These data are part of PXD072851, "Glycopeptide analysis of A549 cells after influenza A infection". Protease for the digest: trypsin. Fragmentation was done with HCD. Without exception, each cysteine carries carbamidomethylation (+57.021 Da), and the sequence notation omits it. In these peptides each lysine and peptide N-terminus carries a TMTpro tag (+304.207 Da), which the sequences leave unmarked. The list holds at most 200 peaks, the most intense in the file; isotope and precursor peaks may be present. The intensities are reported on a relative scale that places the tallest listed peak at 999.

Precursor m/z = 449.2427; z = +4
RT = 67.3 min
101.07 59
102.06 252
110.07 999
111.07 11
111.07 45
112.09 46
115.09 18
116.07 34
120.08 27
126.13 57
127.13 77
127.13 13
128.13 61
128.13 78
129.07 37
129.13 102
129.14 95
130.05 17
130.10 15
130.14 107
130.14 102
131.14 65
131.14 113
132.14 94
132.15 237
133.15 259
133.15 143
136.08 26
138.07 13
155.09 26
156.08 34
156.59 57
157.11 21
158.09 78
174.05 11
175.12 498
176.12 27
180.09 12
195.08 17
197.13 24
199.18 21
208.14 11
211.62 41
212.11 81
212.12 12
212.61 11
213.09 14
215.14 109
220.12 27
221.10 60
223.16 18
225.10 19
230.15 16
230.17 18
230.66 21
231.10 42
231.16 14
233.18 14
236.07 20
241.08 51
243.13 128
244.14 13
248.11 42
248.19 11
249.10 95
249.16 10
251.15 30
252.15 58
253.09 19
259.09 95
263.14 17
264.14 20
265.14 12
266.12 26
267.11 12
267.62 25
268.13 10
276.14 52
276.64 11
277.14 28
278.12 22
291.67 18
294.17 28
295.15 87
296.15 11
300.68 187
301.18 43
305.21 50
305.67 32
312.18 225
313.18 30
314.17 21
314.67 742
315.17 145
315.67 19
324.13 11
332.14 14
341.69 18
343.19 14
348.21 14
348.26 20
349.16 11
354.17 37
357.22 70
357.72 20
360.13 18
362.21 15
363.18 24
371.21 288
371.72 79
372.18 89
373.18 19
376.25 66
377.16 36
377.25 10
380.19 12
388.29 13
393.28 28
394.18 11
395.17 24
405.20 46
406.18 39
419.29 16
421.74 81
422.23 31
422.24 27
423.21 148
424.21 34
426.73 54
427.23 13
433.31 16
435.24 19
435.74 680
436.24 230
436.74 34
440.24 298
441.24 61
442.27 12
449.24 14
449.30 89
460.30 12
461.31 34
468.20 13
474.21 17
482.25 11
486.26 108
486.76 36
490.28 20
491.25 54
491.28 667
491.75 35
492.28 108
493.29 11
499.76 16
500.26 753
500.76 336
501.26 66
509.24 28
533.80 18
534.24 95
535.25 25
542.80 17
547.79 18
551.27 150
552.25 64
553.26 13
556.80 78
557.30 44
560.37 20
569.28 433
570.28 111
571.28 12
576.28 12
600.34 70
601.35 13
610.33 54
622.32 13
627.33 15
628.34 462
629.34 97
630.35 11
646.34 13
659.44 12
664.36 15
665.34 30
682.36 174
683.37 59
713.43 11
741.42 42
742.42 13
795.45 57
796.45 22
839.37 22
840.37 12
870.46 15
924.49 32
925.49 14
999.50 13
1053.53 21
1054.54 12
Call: ADHLEELLEQHR
ID confidence: 0.99
Other candidates: none in contention
PTMs: only the fixed ones; Monoisotopic mass: 1792.9393 Da; Protein: Centrosomal protein of 131 kDa (CEP131, Q9UPN4); Observed mass: 1792.942 Da; Residues whose order the peaks leave open: none
Ion assignments: imm. Q at 101.07, imm. E at 102.06, imm. H at 110.07, imm. H 13C at 111.07, imm. R-NH3 at 112.09, reporter at 126.13, reporter at 127.13, reporter at 127.13, reporter at 128.13, reporter at 128.13, reporter at 129.13, reporter at 129.14, reporter at 130.14, reporter at 130.14, reporter at 131.14, reporter at 131.14, reporter at 132.14, reporter at 132.15, reporter at 133.15, reporter at 133.15, y2++ at 156.59, y1-H2O at 157.11, y1-NH3 at 158.09, y1 at 175.12, y1 13C at 176.12, y3-NH3++ at 212.11, y3-NH3++ 13C at 212.61, int LE-CO at 215.14, int HL-CO at 223.16, int DH-CO at 225.10, int EE-CO at 231.10, int EE-H2O at 241.08, int LE at 243.13, int LE 13C at 244.14, int HL at 251.15, int DH at 253.09, int EE at 259.09, int QH at 266.12, y4-H2O++ at 276.14, y4-H2O++ 13C at 276.64, y2-H2O at 294.17, y2-NH3 at 295.15, y2-NH3 13C at 296.15, intact tag at 305.21, b3-H2O++ at 305.67, y2 at 312.18, y2 13C at 313.18, b3++ at 314.67, b3++ 13C at 315.17, b3++ 13C2 at 315.67, y5++ at 341.69, a1 at 348.26, int LEE-H2O at 354.17, b4-H2O++ at 362.21, b4++ at 371.21, b4++ 13C at 371.72, int LEE at 372.18, int LEE 13C at 373.18, b1 at 376.25, int EQH-H2O at 377.16, b1 13C at 377.25, int HLE at 380.19, int EQH at 395.17, y3-H2O at 422.23, y3-NH3 at 423.21, y3-NH3 13C at 424.21, b5-H2O++ at 426.73, b5-H2O++ 13C at 427.23, b5++ at 435.74, b5++ 13C at 436.24, b5++ 13C2 at 436.74, y3 at 440.24, y3 13C at 441.24, b6-H2O++ at 491.25, b2 at 491.28, b6-H2O++ 13C at 491.75, b2 13C at 492.28, b2 13C2 at 493.29, b6++ at 500.26, b6++ 13C at 500.76, b6++ 13C2 at 501.26, int HLEE at 509.24, b7-H2O++ at 547.79, y4-H2O at 551.27, y4-NH3 at 552.25, y4-NH3 13C at 553.26, b7++ at 556.80, b7++ 13C at 557.30, y4 at 569.28, y4 13C at 570.28, a3 at 600.34, a3 13C at 601.35, b3-H2O at 610.33, b3 at 628.34, b3 13C at 629.34, b3 13C2 at 630.35, y5-H2O at 664.36, y5-NH3 at 665.34, y5 at 682.36, y5 13C at 683.37, a4 at 713.43, b4 at 741.42, b4 13C at 742.42, y6 at 795.45, y6 13C at 796.45, b5 at 870.46, y7 at 924.49, y7 13C at 925.49, b6 at 999.50, y8 at 1053.53, y8 13C at 1054.54